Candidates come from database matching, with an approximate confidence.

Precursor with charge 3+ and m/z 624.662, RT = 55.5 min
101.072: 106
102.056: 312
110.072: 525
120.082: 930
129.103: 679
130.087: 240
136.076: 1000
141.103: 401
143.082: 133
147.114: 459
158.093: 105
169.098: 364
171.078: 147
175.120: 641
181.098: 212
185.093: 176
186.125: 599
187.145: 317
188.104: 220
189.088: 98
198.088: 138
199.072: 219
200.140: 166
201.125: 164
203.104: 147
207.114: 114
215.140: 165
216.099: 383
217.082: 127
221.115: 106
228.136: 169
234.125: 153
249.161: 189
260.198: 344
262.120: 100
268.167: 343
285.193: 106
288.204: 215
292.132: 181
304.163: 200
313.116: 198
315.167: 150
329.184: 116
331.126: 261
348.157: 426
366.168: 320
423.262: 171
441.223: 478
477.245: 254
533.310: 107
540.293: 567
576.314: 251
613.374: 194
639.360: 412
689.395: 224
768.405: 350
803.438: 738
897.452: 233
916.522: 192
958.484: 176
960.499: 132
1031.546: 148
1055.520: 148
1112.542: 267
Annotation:
m/z 175.120: y1 +R
m/z 304.163: y2 +E
m/z 441.223: y3 +H
m/z 221.115: y3²⁺
m/z 540.293: y4 +V
m/z 639.360: y5 +V
m/z 768.405: y6 +E
m/z 897.452: y7 +E
m/z 1055.520: y9 +GT
m/z 1112.542: y10 +G
m/z 285.193: b3 +GVK
m/z 613.374: b6 +TIN
m/z 158.093: y1-NH3
m/z 268.167: b3-NH3
m/z 129.103: a2
m/z 198.088: GGT-H2O internal
m/z 216.099: GGT internal
m/z 262.120: FGG internal
m/z 329.184: TIN internal
m/z 102.056: imm. E
m/z 110.072: imm. H
m/z 120.082: imm. F
Suggested sequence: GVKTINFGGTEEVVHER
Assignment confidence: 99%
Close rivals: none
Modifications: none | Chemical formula: C81H130N24O27 | Calculated monoisotopic mass: 1870.9537 Da | Backbone bonds with an ion: 11 of 16 | Source protein: Ketol-acid reductoisomerase, mitochondrial (ILV5, A0A1D8PPG7) | Position in protein: 53-69 | Species: Candida albicans

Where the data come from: The sample analysed here came from Candida albicans. The protease used was trypsin. Instrument: LTQ Orbitrap Elite, HCD.